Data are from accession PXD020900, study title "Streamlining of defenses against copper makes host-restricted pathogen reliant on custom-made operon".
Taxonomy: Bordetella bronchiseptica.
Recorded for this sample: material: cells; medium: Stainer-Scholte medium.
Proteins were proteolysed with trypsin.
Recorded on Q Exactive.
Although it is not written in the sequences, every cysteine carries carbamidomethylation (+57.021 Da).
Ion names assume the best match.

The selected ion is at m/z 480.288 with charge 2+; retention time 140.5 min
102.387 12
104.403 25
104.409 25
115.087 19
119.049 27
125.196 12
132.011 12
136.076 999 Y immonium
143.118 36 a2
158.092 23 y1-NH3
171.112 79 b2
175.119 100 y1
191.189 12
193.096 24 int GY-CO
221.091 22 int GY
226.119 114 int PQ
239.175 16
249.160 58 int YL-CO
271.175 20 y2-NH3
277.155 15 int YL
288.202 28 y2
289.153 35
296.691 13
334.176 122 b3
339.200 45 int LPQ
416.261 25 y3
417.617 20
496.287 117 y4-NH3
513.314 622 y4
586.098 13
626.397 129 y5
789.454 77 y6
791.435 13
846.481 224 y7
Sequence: LGYLPQIR
Reliability: very strong, 99%
Also possible: none found
Modified residues: none | From protein: sn-glycerol-3-phosphate-binding periplasmic protein UgpB (L490_2727, A0ABR4RK66) | Protein's organism: Bordetella bronchiseptica